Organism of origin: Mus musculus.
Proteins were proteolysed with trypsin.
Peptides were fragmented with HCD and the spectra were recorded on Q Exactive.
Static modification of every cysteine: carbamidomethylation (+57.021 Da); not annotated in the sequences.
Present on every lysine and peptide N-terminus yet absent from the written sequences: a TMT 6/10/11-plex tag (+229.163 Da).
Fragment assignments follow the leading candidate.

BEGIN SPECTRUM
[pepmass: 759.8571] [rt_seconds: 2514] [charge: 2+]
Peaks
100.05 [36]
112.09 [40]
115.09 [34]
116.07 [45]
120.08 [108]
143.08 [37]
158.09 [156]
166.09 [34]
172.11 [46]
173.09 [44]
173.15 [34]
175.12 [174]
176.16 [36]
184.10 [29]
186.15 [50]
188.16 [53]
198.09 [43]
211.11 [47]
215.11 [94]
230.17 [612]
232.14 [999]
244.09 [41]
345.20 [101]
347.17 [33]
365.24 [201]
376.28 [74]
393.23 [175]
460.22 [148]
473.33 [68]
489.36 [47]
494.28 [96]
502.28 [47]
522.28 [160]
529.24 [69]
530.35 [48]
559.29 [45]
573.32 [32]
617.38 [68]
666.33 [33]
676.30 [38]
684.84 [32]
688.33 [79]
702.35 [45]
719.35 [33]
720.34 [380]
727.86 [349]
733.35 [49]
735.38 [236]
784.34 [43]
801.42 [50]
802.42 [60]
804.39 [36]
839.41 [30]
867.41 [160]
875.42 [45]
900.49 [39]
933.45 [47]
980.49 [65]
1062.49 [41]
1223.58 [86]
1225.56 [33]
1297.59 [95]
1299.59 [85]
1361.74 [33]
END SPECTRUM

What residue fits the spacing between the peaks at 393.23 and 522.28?
Difference 129.05, in line with glutamine (Q) with deamidation (residue mass 129.04).

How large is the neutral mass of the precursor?
By the relation M = (m/z − 1.00728) × 2, M is 1517.700 Da.

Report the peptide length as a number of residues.
The peptide is 10 residues long.

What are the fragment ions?
175.12 is y1 +R, 232.14 is y2 +G, 347.17 is y3 +D, 735.38 is y6 +FLQ, 393.23 is b1 +Y, 522.28 is b2 +Q(+0.98), 784.34 is b4 +M(+15.99)D, 158.09 is y1-NH3, 215.11 is y2-NH3, 933.45 is y8-CH4SO, 1062.49 is y9-CH4SO, 720.34 is b4-CH4SO, 867.41 is b5-CH4SO, 980.49 is b6-CH4SO, 1223.58 is b8-CH4SO, 365.24 is a1, 494.28 is a2, 727.86 is p-CH4SO++, 112.09 is imm(R-NH3), 120.08 is imm(F), 230.17 is tag ion

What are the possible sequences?
YQ(+0.98)M(+15.99)DFLQDGR, probability 99%

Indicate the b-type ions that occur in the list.
b1, b2 and b4.